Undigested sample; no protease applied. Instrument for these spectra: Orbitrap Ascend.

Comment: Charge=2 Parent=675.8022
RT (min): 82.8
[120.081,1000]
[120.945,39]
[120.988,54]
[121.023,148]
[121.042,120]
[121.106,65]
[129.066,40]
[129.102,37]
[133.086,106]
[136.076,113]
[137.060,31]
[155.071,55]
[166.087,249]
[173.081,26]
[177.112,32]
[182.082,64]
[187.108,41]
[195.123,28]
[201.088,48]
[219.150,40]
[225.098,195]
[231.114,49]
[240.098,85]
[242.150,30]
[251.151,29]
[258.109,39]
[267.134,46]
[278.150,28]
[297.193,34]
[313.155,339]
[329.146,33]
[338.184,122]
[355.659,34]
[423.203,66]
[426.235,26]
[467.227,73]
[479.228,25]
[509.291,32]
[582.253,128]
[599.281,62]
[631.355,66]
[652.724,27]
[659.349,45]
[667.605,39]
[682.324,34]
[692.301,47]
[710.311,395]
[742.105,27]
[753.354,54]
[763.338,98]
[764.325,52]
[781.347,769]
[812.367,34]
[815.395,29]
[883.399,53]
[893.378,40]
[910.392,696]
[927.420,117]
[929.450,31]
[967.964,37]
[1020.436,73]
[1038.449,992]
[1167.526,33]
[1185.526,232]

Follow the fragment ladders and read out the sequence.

The precursor at m/z 675.8022 with charge 2+ has a neutral mass of 1349.590 Da.

b ladder, starting at 1.007 for a proton, read from the N-terminus:
b2 225.098: +224.091 = maybe H + S; order not shown
b3 338.184: +113.086 = L/I
b4 467.227: +129.043 = E
b5 582.253: +115.026 = D
b6 710.311: +128.058 = Q
b7 781.347: +71.036 = A
b8 910.392: +129.045 = E
b9 1038.449: +128.057 = Q
b10 1185.526: +147.077 = F
Gap between the last b ion and the whole peptide (MH+, less water): 147.06 = F

Reading, N- to C-terminus: (224.091 Da)LEDQAEQFF (unresolved stretches are given as masses). L is written for L/I.

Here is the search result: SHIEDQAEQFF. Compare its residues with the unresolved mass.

- SH: calculated 224.091, observed 224.091
Peptide mass: 1349.589 Da (calculated).

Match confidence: 99%
Fragment matches: 120.081 (immonium F), 166.087 (y1), 201.088 (int. AE), 225.098 (b2), 240.098 (int. EQ-H2O), 251.151 (int. HI), 258.109 (int. EQ), 313.155 (y2), 329.146 (int. QAE), 338.184 (b3), 355.659 (b6++), 423.203 (y3-H2O), 467.227 (b4), 582.253 (b5), 692.301 (b6-H2O), 710.311 (b6), 753.354 (a7), 763.338 (b7-H2O), 764.325 (b7-NH3), 781.347 (b7), 910.392 (b8), 1020.436 (b9-H2O), 1038.449 (b9), 1185.526 (b10)